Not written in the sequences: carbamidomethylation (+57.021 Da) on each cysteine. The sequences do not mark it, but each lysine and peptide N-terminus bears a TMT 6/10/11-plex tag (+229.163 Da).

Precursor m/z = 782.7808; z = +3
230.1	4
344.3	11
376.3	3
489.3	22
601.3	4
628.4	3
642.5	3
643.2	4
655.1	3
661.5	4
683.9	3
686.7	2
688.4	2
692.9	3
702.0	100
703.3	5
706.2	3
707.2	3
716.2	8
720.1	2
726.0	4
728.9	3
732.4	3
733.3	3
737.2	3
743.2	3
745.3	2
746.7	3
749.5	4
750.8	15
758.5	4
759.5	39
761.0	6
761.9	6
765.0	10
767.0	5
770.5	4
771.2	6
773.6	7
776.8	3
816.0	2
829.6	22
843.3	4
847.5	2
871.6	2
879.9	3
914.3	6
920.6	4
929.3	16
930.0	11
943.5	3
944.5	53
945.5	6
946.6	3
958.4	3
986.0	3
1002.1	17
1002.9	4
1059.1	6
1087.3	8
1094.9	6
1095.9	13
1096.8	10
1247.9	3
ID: NPFQLDSKEPAGDLK (99%)
Mass error: +0.3 ppm
Intensity explained: 59%
Backbone bonds with an ion: 7 of 14
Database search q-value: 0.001
Order taken from the database: P2-Q4, L5-D6, S7-P10, G12-D13
Matched peaks: b1+ = 344.3 | y1+ = 376.3 | y2+ = 489.3 | y4+ = 661.5 | y9++ = 702.0 | y5+ = 732.4 | b9-H2O++ or y10-H2O++ = 750.8 | y10++ or b9++ = 759.5 | y11++ = 816.0 | y6+ or b5+ = 829.6 | b13++ = 929.3 | b6+ = 944.5 | b6+ isotope = 945.5 | y14++ = 1002.1

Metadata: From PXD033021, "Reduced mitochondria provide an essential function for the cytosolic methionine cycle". The sample was taken from Paratrimastix pyriformis. Sample conditions: material: cells; tmt channels: differential centrifugation subcellular fractions (LOPIT). Peptides were produced with trypsin as the protease. Recorded with CID fragmentation (instrument: Orbitrap Fusion). Fragments were measured at unit resolution, so match them within 0.5 m/z.